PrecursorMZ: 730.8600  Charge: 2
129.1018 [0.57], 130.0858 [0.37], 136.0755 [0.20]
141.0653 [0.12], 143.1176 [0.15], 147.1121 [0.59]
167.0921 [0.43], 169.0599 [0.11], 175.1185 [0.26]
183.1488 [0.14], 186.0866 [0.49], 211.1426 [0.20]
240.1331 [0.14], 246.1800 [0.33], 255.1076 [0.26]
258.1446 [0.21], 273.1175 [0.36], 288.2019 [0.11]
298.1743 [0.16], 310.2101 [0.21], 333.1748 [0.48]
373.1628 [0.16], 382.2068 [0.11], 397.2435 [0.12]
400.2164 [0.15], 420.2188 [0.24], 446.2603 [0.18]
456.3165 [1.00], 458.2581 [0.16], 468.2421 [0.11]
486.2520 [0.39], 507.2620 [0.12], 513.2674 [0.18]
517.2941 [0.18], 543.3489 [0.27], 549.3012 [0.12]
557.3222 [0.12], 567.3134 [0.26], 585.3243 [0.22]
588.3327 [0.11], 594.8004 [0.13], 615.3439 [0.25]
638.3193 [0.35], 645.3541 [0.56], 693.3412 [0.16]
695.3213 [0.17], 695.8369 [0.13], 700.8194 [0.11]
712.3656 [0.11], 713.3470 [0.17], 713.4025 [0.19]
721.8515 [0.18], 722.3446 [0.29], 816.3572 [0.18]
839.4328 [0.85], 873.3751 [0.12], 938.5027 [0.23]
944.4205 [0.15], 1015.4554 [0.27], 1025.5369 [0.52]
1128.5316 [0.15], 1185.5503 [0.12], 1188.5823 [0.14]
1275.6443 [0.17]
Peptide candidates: {"ANSYSVH(+57.02)GAALGEK": "90%"}
Modifications: carbamidomethylation on H7
Elemental formula: C62H97N19O22
Monoisotopic mass: 1459.7056 Da
Error: -0.1 ppm
Backbone bonds with an ion: 12 of 13
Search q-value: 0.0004
Measured neutral mass: 1459.705 Da
Fragment matches:
147.1121: y1
333.1748: y3
446.2603: y4
517.2941: y5
588.3327: y6
645.3541: y7
839.4328: y8
420.2188: y8²⁺
938.5027: y9
1025.5369: y10
513.2674: y10²⁺
1188.5823: y11
594.8004: y11²⁺
1275.6443: y12
638.3193: y12²⁺
186.0866: b2
273.1175: b3
816.3572: b7
873.3751: b8
944.4205: b9
1015.4554: b10
1128.5316: b11
1185.5503: b12
129.1018: y1-H2O
130.0858: y1-NH3
258.1446: y2-H2O
169.0599: b2-NH3
255.1076: b3-H2O
721.8515: parent-H2O²⁺
722.3446: parent-NH3²⁺
136.0755: Y immonium

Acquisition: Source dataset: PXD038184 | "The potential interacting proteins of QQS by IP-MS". In terms of species, the sample is from Arabidopsis thaliana. The study looks for proteins that interact with QQS during Arabidopsis pollen development. Anther proteins from wild type and from plants overexpressing tagged QQS (35S:QQS-Flag or 35S:QQS-GFP) at flower stages 12-15 were immunoprecipitated with anti-Flag or GFP-Trap beads and analysed by mass spectrometry. Experimental condition: material: anthers; time: flower stage 12-15; extract: immunoprecipitate. Proteolysis: trypsin. Mass spectrometer LTQ, fragmentation HCD.